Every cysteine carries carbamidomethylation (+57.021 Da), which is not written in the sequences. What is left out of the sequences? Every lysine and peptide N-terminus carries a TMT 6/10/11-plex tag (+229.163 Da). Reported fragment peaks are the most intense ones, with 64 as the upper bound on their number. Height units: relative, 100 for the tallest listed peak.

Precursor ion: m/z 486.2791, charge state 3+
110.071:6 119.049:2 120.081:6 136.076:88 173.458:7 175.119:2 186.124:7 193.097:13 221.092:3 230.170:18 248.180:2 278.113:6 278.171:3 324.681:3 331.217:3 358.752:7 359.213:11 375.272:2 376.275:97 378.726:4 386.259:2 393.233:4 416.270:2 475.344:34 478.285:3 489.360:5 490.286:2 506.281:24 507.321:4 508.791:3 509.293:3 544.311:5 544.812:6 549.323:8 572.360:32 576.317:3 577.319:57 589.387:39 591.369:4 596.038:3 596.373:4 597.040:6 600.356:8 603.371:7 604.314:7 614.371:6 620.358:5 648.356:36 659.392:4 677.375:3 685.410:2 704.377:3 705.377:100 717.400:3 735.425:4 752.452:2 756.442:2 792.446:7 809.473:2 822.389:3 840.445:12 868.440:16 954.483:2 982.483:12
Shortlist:
1. EFAAGYNVK 99%
Formula: C62[13C]8H107N13[15N]2O18 | Share of listed intensity explained: 81% | Backbone bonds with an ion: 8 of 8 | Protein match: Phospholipid hydroperoxide glutathione peroxidase GPX4 (GPX4, P36969) | Measured neutral mass: 1455.815 Da
Annotation: {"120.081": "Imm-F", "136.076": "Imm-Y", "193.097": "internal-GY-CO", "221.092": "internal-GY", "230.170": "whole tag", "278.113": "internal-YN", "331.217": "a1", "359.213": "b1", "376.275": "y1", "475.344": "y2", "478.285": "a2", "506.281": "b2", "549.323": "a3", "572.360": "y3-NH3", "577.319": "b3", "589.387": "y3", "620.358": "a4", "648.356": "b4", "705.377": "b5", "735.425": "y4-NH3", "752.452": "y4", "792.446": "y5-NH3", "809.473": "y5", "840.445": "a6", "868.440": "b6", "954.483": "a7", "982.483": "b7"}

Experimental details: Species: Homo sapiens. Sample details: material: sperm from semen; clinical group: normal. The protease here was trypsin. Fragmentation by HCD; spectra measured on Orbitrap Fusion.